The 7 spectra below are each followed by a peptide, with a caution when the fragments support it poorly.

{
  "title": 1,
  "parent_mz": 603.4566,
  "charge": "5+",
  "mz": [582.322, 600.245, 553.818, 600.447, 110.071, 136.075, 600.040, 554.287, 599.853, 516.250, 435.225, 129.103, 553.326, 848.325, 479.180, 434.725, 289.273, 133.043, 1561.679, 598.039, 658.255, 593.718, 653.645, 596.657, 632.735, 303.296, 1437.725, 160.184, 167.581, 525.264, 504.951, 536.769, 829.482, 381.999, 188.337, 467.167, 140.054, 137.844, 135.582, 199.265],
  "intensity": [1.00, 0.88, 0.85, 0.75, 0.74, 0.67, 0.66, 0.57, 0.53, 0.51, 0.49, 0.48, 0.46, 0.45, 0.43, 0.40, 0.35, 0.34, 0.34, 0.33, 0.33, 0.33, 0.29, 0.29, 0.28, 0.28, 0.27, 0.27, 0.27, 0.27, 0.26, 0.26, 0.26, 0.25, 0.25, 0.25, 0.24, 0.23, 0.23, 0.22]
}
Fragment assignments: y3 +C(cam)C(cam)K 467.167, y7^2 479.180, y9^2 +ND 593.718, b4 554.287, b7^2 +TVN 434.725, b8^2 +Y 516.250, y1-18 129.103, precursor-17^5 599.853, immonium H 110.071, immonium C(cam) 133.043, immonium Y 136.075, b7^2+i 435.225
ID: HYRPTVNYC(cam)QDTYKNDSC(cam)DKC(cam)C(cam)K picked at isotope +1 (65%); else HYRPTVNYC(cam)QDTYKN(deam)DSC(cam)DKC(cam)C(cam)K (15%)
Neutral mass: 3012.247 Da (M+1 peak)

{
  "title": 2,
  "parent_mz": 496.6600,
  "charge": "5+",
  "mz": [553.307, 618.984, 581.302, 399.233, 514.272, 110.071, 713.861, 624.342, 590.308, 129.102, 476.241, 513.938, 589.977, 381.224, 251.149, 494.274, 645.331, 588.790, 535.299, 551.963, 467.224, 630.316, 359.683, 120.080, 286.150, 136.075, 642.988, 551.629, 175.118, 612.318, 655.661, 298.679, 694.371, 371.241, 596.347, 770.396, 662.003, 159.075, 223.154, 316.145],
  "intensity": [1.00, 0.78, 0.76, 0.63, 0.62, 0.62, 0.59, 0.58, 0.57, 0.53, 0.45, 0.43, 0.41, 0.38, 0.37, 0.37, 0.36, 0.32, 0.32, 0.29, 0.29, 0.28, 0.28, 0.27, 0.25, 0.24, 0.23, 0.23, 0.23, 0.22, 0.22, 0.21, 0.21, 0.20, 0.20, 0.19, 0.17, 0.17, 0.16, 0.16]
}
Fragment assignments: y1 +R 175.118, y4 +FAT 494.274, y5 +S 581.302, y6^2 +H 359.683, y9^2 +SAG 467.224, y11^2 +KD 588.790, y12^2 +I 645.331, y13^2 +H 713.861, y13^3 476.241, y14^2 +I 770.396, y14^3 513.938, y15^3 +I 551.629, y16^3 +D 589.977, y17^3 +S 618.984, b2 +ER 286.150, b3 +L 399.233, b5 +PG 553.307, b6 +A 624.342, b3-18 381.224, b5-18 535.299, a3 371.241, a6 596.347, AS internal 159.075, IH-28 internal 223.154, IH internal 251.149, immonium H 110.071, immonium F 120.080, y14^3+i 514.272, y15^3+i 551.963, y16^3+i 590.308
ID: ERLPGASDIIHIKDSAGHSFATR picked at isotope +1 (99%)
Modifications: none
Bond coverage: 15 of 22
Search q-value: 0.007
Neutral mass: 2478.264 Da (M+1 peak)

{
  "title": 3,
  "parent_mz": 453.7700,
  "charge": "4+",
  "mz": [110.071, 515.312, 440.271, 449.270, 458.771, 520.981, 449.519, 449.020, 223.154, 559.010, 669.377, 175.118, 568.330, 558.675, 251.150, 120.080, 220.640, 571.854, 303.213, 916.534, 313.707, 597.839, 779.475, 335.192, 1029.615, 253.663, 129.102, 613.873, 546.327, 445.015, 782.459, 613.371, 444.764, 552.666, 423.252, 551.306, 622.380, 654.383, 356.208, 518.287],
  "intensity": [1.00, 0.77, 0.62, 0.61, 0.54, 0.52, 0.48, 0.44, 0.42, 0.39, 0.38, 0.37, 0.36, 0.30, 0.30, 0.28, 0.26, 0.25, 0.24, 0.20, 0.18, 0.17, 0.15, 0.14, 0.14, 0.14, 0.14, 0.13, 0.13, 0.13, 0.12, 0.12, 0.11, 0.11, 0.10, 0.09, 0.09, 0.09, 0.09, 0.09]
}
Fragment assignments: y1 +R 175.118, y2 +K 303.213, y3 +H 440.271, y3^2 220.640, y4 +Q 568.330, y5 +T 669.377, y5^2 335.192, y6 +L 782.459, y13^3 520.981, y14^3 +I 558.675, b2 +HI 251.150, b4^2 +VR 253.663, b7^2 +PLE 423.252, b8 +A 916.534, b8^2 458.771, b9 +L 1029.615, b9^2 515.312, b10^2 +L 571.854, b11^2 +T 622.380, b14^3 +QHK 546.327, y4-17 551.306, b11-18^2 613.371, a2 223.154, precursor-18^4 449.020, precursor-17^4 449.270, immonium H 110.071, precursor-17^4+i 449.519, y14^3+i 559.010, b11-18^2+i 613.873
ID: HIVRPLEALLTQHKR picked at isotope +1 (99%)
Modifications: none
Bond coverage: 11 of 14
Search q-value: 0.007
Neutral mass: 1811.051 Da (M+1 peak)

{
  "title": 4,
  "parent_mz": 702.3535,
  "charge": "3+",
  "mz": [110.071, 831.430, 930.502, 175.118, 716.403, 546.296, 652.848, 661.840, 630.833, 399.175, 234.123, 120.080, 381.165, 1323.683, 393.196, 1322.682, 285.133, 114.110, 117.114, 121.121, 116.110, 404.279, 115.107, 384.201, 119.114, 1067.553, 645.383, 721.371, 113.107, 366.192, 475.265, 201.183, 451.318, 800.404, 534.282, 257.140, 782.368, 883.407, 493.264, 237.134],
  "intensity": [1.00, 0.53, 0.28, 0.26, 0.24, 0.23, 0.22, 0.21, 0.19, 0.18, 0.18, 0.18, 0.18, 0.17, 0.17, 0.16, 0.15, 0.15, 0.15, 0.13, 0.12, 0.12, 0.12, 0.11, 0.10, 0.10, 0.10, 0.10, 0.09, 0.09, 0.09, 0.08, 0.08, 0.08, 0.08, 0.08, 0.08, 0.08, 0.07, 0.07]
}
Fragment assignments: y1 +R 175.118, y5 475.265, y6 +A 546.296, y8 +AV 716.403, y9 +D 831.430, y10 +V 930.502, y11 +H 1067.553, y11^2 534.282, y14 +PSA 1322.682, y14^2 661.840, b3 +NFH 399.175, b6 +FVH 782.368, y15-18^2 721.371, b3-18 381.165, a2 234.123, VH internal 237.134, FH-28 internal 257.140, FH internal 285.133, HFV internal 384.201, immonium H 110.071, immonium F 120.080, y14+i 1323.683
ID: NFHFVHPSAHVDAVAAGTAR picked at isotope +1 (90%)
Modifications: none
Bond coverage: 9 of 19
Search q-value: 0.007
Neutral mass: 2104.039 Da (M+1 peak)

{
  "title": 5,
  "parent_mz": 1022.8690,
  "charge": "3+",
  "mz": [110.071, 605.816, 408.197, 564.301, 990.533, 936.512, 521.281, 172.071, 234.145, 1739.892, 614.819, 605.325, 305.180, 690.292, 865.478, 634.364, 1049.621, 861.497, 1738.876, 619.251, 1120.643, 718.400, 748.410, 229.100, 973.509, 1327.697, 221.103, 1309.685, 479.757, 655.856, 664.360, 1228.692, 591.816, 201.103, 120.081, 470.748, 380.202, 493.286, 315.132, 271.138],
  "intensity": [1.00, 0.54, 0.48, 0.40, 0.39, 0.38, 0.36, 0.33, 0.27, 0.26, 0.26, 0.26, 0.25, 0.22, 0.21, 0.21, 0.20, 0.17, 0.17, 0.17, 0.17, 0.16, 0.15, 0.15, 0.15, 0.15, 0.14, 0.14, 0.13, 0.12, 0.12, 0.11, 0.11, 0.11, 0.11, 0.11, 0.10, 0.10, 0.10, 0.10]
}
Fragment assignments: y2 +SK 234.145, y3 +A 305.180, y6 +SNV 605.325, y7 +I 718.400, y8 +F 865.478, y9 +A 936.512, y11 +AL 1120.643, y16 1738.876, b2 +NG 172.071, b3 +V 271.138, b4 +H 408.197, b5 +I 521.281, b6 +I 634.364, b7 +N 748.410, b8 +L 861.497, b9 +E 990.533, b10^2 +H 564.301, b11^2 +T 614.819, b12 +V 1327.697, b12^2 664.360, b9-17 973.509, b11-18^2 605.816, b12-18 1309.685, b12-17^2 655.856, a4 380.202, a5 493.286, PM-28 internal 201.103, PM internal 229.100, PMFNE internal 619.251, PMFNEA internal 690.292, immonium H 110.071, immonium F 120.081, y16+i 1739.892
ID: NGVHIINLEHTVPMFNEALAFISNVASK picked at isotope +1 (98%)
Modifications: none
Bond coverage: 18 of 27
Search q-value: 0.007
Neutral mass: 3065.585 Da (M+1 peak)

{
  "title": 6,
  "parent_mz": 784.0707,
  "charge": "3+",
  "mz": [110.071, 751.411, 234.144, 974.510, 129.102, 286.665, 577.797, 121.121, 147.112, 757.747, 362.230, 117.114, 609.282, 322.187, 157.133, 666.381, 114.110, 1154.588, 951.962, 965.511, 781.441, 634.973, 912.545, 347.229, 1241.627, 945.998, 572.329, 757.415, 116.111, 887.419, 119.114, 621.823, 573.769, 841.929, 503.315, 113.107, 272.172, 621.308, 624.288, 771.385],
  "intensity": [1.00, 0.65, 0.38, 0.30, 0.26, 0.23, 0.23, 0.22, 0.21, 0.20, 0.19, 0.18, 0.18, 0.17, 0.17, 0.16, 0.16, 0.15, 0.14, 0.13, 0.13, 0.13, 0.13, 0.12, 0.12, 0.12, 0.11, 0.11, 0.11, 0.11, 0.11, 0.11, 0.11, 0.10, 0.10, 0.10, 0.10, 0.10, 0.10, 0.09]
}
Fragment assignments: y1 +K 147.112, y2 +S 234.144, y3 +L 347.229, y5 +GV 503.315, y6 +Y 666.381, b3 +ALH 322.187, b10^2 573.769, b11^2 +A 609.282, y1-18 129.102, a2 157.133, immonium H 110.071
ID: ALHSAHRDEEALTHLYGVLSK picked at isotope +3 (90%)
Modifications: none
Bond coverage: 8 of 20
Neutral mass: 2349.190 Da (M+3 peak)

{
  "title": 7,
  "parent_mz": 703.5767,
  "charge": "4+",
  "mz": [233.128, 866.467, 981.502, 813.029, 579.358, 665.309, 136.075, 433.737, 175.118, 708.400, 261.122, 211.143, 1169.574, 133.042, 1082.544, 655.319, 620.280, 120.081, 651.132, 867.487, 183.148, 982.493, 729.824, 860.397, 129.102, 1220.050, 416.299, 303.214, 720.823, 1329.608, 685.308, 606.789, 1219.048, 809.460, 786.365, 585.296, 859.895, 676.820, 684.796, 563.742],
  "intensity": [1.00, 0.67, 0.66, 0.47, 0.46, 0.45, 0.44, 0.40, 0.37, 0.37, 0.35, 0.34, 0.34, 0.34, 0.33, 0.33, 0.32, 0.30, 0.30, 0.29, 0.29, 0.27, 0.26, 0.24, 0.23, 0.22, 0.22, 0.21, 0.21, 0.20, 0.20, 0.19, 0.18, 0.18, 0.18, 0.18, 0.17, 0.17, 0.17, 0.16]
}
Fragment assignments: y1 +R 175.118, y2 +K 303.214, y3 +I 416.299, y4 +Y 579.358, y5 +E 708.400, y6 +T 809.460, y7 +G 866.467, y7^2 433.737, y8 +D 981.502, y9 +T 1082.544, y10 +S 1169.574, y10^2 585.296, y11 +C(cam) 1329.608, y11^2 665.309, y12^2 +E 729.824, y13^2 +L 786.365, y14^2 +F 859.895, y20^2 1219.048, y20^3 813.029, b2 +IP 211.143, b7 860.397, b10^2 +TMF 620.280, b11^2 +L 676.820, y12-18^2 720.823, a2 183.148, PY-28 internal 233.128, PY internal 261.122, immonium F 120.081, immonium C(cam) 133.042, immonium Y 136.075
ID: IPYPHDHTMFLEC(cam)STDGTEYIKR picked at isotope +1 (99%)
Modifications: carbamidomethylation on C13
Bond coverage: 17 of 22
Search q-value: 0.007
Neutral mass: 2810.278 Da (M+1 peak)

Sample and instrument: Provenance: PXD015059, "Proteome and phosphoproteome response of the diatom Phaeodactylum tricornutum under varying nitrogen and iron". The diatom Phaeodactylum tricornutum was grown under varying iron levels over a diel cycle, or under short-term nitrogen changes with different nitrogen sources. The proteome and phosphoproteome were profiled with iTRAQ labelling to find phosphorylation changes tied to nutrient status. Sample conditions: organism: Phaeodactylum tricornutum; material: cells. Enzymatic digestion was performed using trypsin. Instrument of acquisition: LTQ Orbitrap Velos.